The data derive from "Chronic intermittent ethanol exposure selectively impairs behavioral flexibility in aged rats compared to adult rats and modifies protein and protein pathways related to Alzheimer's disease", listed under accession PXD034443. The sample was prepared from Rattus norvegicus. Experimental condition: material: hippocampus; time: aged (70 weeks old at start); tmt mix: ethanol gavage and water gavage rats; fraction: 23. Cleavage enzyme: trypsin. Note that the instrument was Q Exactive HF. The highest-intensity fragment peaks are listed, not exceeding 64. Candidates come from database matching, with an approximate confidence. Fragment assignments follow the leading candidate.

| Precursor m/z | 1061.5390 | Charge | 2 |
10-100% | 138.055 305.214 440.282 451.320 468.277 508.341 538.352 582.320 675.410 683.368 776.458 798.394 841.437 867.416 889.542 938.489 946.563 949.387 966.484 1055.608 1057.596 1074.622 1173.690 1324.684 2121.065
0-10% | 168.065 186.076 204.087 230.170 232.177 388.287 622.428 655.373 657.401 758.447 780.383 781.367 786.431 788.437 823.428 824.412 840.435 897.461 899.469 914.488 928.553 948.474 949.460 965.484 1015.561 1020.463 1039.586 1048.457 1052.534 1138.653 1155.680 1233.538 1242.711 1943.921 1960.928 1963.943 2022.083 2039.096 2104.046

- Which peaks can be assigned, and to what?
  451.320 -> y1 +K[TMTpro]; 538.352 -> y2 +S; 675.410 -> y3 +H; 776.458 -> y4 +T; 889.542 -> y5 +L; 946.563 -> y6 +G; 1074.622 -> y7 +Q; 1173.690 -> y8 +V; 1324.684 -> y9 +C[Trioxidation]; 468.277 -> b1 +[TMTpro]-Y; 582.320 -> b2 +N; 683.368 -> b3 +T; 798.394 -> b4 +D; 949.387 -> b5 +C[Trioxidation]; 1048.457 -> b6 +V; 1233.538 -> b8 +QG; 657.401 -> y3-H2O; 758.447 -> y4-H2O; 928.553 -> y6-H2O; 1057.596 -> y7-NH3; 1155.680 -> y8-H2O; 780.383 -> b4-H2O; 781.367 -> b4-NH3; 440.282 -> a1; 655.373 -> a3; 1020.463 -> a6; 1052.534 -> precursor-H2O²⁺; 305.214 -> cleaved tag

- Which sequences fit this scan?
  1. [TMTpro]-YNTDC[Trioxidation]VQGLTHSK[TMTpro]	strong, 90%

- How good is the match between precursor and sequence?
  Theory gives m/z 1061.5402; the error is then -1.1 ppm.